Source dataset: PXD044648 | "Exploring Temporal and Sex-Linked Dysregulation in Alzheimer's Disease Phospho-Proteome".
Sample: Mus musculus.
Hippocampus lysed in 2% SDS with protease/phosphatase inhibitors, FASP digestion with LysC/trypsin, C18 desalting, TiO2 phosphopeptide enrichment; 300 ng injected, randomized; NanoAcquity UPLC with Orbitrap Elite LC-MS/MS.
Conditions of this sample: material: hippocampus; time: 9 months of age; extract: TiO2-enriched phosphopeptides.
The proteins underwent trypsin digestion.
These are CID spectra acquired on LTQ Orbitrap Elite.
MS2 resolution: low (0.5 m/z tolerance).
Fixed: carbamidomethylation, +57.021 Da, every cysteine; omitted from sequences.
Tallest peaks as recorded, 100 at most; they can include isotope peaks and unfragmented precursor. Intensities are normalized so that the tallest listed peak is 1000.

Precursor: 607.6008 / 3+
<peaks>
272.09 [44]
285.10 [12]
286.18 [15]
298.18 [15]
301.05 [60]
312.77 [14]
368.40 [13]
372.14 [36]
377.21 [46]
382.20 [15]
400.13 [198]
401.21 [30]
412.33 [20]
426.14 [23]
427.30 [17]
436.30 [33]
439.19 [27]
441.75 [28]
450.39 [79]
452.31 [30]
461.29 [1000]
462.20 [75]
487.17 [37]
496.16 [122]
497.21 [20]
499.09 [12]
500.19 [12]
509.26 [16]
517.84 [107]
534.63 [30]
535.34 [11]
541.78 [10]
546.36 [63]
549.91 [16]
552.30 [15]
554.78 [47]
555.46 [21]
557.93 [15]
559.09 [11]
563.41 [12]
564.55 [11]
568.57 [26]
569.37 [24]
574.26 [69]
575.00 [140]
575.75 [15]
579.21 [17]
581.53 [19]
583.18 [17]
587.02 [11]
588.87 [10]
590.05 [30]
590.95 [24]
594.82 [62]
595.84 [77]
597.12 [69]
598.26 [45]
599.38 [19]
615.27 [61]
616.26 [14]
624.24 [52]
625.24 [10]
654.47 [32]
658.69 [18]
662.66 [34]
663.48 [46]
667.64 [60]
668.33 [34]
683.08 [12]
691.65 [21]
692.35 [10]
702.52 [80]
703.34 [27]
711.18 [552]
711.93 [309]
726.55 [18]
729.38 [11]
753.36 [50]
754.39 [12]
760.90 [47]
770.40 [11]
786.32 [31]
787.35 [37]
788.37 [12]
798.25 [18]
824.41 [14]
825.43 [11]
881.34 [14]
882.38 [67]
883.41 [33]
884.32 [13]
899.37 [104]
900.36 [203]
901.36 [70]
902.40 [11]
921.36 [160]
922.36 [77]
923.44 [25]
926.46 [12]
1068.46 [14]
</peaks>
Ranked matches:
1. GDQVSQNGLPAEQGS(+79.97)PR via the M+1 peak: 90%
2. T(+79.97)S(+79.97)FQEFLRRPDHK: 5%
Different peptides fit this precursor.
Modified residues: phosphorylation on S15
Theoretical neutral mass: 1818.7898 Da
Intensity explained: 55%
Fragment matches for the first candidate: y8++ = 461.29, y13++ or b7-H2O = 711.18, b4 = 400.13, y8 = 921.36, parent-H3PO4+++ = 575.00, y4 = 496.16, y9++ = 517.84, b9 = 899.37, y13-NH3++ = 702.52, y8 isotope = 922.36, y10++ = 546.36, b6 = 615.27, b3 = 301.05, y5 = 624.24, y6 = 753.36, y2 = 272.09, b5 = 487.17, b8 = 786.32, b4 isotope = 401.21, y3 = 439.19, y4 isotope = 497.21, b6 isotope = 616.26, y6 isotope = 754.39, y5 isotope = 625.24